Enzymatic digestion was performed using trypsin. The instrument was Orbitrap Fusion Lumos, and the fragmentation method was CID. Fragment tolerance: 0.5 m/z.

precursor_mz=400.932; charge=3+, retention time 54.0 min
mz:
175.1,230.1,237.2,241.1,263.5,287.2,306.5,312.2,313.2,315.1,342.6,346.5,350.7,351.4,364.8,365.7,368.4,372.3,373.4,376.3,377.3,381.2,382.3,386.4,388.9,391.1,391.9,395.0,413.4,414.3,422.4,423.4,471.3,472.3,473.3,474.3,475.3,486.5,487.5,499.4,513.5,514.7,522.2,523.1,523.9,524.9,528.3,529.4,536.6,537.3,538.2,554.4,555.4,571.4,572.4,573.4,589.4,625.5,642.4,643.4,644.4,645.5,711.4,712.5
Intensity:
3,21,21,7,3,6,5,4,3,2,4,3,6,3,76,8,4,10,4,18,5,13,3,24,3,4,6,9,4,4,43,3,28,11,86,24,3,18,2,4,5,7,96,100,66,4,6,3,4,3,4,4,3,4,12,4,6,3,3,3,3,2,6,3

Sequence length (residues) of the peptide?
It has 7 residues.

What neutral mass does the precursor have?
1199.774 Da; that is (m/z − 1.00728) times 3.

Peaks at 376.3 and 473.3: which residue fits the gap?
It works out to 97.0, which fits proline (P) (residue mass 97.1).

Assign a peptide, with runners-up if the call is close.
1. [+229.1629]-GLATRPK[+229.1629], 0.99

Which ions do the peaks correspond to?
237.2 y2^2
287.2 b1
364.8 b5^2
372.3 a2
376.3 y1
377.3 y1 iso1
395.0 parent-H2O^3
471.3 b3
472.3 b3 iso1
473.3 y2
474.3 y2 iso1
572.4 b4
573.4 b4 iso1

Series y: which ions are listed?
y1 and y2.